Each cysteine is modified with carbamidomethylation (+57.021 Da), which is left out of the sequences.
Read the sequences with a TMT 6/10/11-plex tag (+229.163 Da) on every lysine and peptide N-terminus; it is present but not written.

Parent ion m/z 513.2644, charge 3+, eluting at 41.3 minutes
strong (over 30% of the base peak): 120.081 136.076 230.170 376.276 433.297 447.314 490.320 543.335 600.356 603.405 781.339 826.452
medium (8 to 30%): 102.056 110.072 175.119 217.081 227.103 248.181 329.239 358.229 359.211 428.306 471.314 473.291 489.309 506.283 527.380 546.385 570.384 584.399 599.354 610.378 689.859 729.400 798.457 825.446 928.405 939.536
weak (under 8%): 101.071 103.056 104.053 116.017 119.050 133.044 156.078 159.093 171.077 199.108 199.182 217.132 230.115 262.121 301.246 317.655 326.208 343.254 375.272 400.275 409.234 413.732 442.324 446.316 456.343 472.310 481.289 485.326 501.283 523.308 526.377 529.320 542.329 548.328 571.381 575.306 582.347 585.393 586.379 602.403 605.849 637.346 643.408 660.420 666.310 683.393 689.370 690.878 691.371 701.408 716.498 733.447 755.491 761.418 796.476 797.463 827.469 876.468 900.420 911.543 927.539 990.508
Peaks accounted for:
  102.056 immonium E
  120.081 immonium F
  133.044 immonium C(cam)
  136.076 immonium Y
  230.170 whole tag
  359.211 b1
  376.276 y1
  447.314 y2
  506.283 b2
  610.378 y3
  666.310 b3
  781.339 b4
  928.405 b5
Peptide: EFCDFYAK
Confidence: 99%
Calculated monoisotopic mass: 1536.7688 Da
Precursor error: +1.6 ppm
Explained intensity: 36%
Backbone bonds with an ion: 7 of 7
Order taken from the database: none

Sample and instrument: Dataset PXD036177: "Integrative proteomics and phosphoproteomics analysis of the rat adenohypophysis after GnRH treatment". The biological source of the sample is Rattus norvegicus. Experimental condition: material: adenohypophysis; multiplexed conditions: negative control and GnRH (gonadorelin) treated. The proteins had been digested by trypsin. Run on Q Exactive HF, fragmented with HCD.